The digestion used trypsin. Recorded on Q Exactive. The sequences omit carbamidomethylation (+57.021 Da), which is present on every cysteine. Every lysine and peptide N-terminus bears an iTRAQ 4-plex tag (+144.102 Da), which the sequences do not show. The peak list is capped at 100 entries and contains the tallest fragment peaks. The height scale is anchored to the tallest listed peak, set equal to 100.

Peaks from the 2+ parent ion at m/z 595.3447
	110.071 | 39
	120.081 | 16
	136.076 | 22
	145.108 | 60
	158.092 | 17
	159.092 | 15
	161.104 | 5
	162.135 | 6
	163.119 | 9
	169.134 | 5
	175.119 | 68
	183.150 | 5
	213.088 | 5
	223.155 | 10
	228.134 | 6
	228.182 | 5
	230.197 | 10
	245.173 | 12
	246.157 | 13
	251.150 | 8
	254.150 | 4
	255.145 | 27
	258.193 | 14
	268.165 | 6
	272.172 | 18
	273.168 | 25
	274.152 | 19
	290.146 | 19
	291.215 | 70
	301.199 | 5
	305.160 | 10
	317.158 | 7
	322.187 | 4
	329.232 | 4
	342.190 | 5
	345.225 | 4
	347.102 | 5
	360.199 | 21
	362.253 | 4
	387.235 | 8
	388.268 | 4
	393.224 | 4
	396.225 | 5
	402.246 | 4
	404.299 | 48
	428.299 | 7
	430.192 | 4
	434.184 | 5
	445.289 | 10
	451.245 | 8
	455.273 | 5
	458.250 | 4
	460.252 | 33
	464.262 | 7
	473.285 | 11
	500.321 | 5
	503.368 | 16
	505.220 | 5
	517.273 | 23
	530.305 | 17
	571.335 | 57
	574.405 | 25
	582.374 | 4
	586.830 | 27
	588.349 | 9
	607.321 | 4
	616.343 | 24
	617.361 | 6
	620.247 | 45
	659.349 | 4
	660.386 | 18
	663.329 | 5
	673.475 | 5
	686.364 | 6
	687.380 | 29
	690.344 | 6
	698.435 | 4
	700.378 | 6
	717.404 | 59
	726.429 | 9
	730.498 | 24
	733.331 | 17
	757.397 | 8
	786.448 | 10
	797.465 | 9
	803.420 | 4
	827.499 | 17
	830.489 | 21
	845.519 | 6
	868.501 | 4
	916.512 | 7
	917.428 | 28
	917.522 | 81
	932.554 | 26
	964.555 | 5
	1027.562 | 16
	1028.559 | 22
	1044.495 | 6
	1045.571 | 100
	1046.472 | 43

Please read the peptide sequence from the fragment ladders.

The precursor sits at m/z 595.3447 with charge 2+, so the neutral mass is 1188.675 Da.

In the y series, reading runs from the C-terminus and begins at water plus a proton (19.018):
y1 175.119: +156.101 = R
y2 322.187: +147.068 = F
y3 393.224: +71.037 = A
y4 464.262: +71.038 = A
y6 660.386: +196.124 = maybe P + V; order not shown
y7 717.404: +57.018 = G
y8 830.489: +113.085 = L/I
y9 917.522: +87.033 = S
Difference between MH+ and the last y ion: 272.16 = Q with the terminal +144.10

Reading the b ions from the N-terminus, with a proton (1.007) as the start:
b1 273.168: +272.161 = Q with the terminal +144.10
b2 360.199: +87.031 = S
b3 473.285: +113.086 = L/I
b4 530.305: +57.020 = G
b6 726.429: +196.124 = maybe P + V; order not shown
b7 797.465: +71.036 = A
b8 868.501: +71.036 = A
From the final b ion to the whole peptide (MH+ minus water): 303.17 = maybe F + R; order not shown

Sequence with mass gaps: QSLG[196.124 Da]AAFR. Read L as L or I.

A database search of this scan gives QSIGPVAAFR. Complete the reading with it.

PV accounts for the 196.124 gap (calc. 196.121).
Its calculated mass is 1188.674 Da, and the precursor gives 1188.675.

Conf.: very high, 99%
Labelled peaks: 120.081 -> Imm-F, 145.108 -> cleaved tag, 158.092 -> y1-NH3, 175.119 -> y1, 245.173 -> a1, 254.150 -> internal GPV, 268.165 -> internal IGP, 273.168 -> b1, 305.160 -> y2-NH3, 322.187 -> y2, 342.190 -> b2-H2O, 360.199 -> b2, 393.224 -> y3, 445.289 -> a3, 455.273 -> b3-H2O, 464.262 -> y4, 473.285 -> b3, 530.305 -> b4, 586.830 -> precursor-NH3^2, 660.386 -> y6, 698.435 -> a6, 700.378 -> y7-NH3, 717.404 -> y7, 726.429 -> b6, 797.465 -> b7, 830.489 -> y8, 868.501 -> b8, 917.522 -> y9